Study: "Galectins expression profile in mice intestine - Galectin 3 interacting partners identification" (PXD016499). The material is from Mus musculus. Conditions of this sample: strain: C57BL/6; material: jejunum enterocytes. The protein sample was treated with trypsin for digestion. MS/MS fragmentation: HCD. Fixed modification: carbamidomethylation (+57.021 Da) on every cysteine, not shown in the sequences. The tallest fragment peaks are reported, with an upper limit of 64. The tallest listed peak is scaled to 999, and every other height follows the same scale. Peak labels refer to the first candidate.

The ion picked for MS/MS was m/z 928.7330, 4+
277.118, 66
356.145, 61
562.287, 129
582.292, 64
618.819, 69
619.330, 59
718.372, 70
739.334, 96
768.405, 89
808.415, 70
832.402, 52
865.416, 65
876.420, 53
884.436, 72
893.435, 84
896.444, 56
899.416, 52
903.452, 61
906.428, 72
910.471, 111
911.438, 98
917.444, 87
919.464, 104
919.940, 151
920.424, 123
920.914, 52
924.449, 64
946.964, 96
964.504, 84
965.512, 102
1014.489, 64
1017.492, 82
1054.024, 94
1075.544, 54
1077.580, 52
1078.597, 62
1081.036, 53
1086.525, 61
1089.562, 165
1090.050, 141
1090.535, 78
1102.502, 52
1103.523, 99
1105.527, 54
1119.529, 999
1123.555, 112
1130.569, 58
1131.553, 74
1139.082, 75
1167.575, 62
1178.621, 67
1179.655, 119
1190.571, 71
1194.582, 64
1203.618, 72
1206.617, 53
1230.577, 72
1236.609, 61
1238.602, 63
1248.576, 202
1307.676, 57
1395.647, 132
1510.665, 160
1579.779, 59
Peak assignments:
y7: 808.415
y17^2+: 903.452
y18^2+: 946.964
y20^2+: 1054.024
y21^2+: 1089.562
y22^2+: 1139.082
b10: 1123.555
b10^2+: 562.287
b11^2+: 618.819
b12: 1307.676
b13^2+: 718.372
y10-NH3: 1075.544
y21-NH3^2+: 1081.036
y22-NH3^2+: 1130.569
y23-NH3^2+: 1194.582
b10-H2O: 1105.527
Peptide call: (+26)-QSKPVTTPEEIAQVATISANGDKDIGNIISDAM(ox)KK (prob. 30%) or anything else (prob. 70%)
Precursor neutral mass: 3710.903 Da